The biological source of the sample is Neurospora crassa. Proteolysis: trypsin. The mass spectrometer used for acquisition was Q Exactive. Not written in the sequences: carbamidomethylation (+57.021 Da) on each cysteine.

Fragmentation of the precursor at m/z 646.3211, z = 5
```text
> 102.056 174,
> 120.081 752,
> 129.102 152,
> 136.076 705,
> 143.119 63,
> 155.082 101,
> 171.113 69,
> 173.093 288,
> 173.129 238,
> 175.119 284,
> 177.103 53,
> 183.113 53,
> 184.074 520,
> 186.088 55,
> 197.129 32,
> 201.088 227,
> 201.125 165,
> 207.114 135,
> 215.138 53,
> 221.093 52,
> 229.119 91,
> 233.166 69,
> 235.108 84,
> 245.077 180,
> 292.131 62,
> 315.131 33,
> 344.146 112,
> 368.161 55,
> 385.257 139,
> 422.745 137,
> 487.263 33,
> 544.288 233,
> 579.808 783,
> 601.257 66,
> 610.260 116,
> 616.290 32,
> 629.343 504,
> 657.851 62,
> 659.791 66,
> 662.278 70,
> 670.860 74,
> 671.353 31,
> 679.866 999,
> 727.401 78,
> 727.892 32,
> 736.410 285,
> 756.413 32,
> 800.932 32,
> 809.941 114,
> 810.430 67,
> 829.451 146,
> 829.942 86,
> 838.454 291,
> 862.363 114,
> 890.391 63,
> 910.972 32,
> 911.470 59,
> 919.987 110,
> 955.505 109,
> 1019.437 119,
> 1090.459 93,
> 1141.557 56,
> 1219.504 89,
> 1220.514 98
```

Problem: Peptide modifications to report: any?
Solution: Nope.

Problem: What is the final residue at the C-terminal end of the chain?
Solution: It is arginine (R).

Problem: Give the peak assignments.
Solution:
175.119,y1
385.257,y3
422.745,y7^2
487.263,y8^2
544.288,y9^2
579.808,y10^2
629.343,y11^2
679.866,y12^2
736.410,y13^2
809.941,y14^2
838.454,y15^2
919.987,y16^2
955.505,y17^2
201.088,b2
616.290,b6
862.363,b8
1090.459,b10
1219.504,b11
610.260,b11^2
659.791,b12^2
756.413,y6-NH3
670.860,y12-H2O^2
671.353,y12-NH3^2
727.401,y13-H2O^2
727.892,y13-NH3^2
800.932,y14-H2O^2
829.451,y15-H2O^2
829.942,y15-NH3^2
910.972,y16-H2O^2
911.470,y16-NH3^2
601.257,b11-H2O^2
173.093,a2
143.119,int(VA-CO)
171.113,int(VA)
173.129,int(TV-CO)
183.113,int(TV-H2O)
186.088,int(AN)
197.129,int(LT-H2O)
201.125,int(TV)
207.114,int(AY-CO)
215.138,int(LT)
221.093,int(YG)
229.119,int(DL)
235.108,int(AY)
245.077,int(DE)
292.131,int(AYG)
315.131,int(ANE)
344.146,int(DLD)
368.161,int(YGF)
102.056,E immonium
120.081,F immonium
136.076,Y immonium
1220.514,b11+i

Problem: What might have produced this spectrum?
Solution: AETGKEMDLDEVAYGFLTVANEAMTRPIR
Match confidence: very strong, 99%